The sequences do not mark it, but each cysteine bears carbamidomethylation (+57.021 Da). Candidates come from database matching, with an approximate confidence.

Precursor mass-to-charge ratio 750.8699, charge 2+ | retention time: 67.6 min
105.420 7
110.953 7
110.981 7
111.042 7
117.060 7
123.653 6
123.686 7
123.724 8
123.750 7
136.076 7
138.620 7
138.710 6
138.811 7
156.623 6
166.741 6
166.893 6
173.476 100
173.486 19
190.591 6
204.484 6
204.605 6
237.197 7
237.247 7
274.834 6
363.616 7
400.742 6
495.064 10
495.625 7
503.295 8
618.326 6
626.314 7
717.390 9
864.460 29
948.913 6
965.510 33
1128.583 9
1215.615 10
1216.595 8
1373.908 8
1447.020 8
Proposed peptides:
- DGLSYTFVDTAGVR	99%
Modified residues: none
Formula: C66H101N17O23
Error: -0.3 ppm
Backbone bonds with an ion: 7 of 13
From protein: GTPase Der (der, Q725L9)
Residues: 272-285
Precursor neutral mass: 1499.725 Da
Matched peaks: imm Y at 136.08, y(5) at 503.30, y(6) at 618.33, y(7) at 717.39, y(8) at 864.46, y(9) at 965.51, y(10) at 1128.58, y(11) at 1215.62

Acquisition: The sample analysed here came from Nitratidesulfovibrio vulgaris str. Hildenborough. The sample: strain: Hildenborough DSM 644; material: whole cell pellet; treatment: no sulfamethoxazole; dose: 0 µM; medium: hydrogen, acetate, sulfate; time: day 31, late stationary phase; extract: tryptic digest of crude extract. enzyme=trypsin. Spectra were acquired by HCD fragmentation; the instrument was Orbitrap Fusion.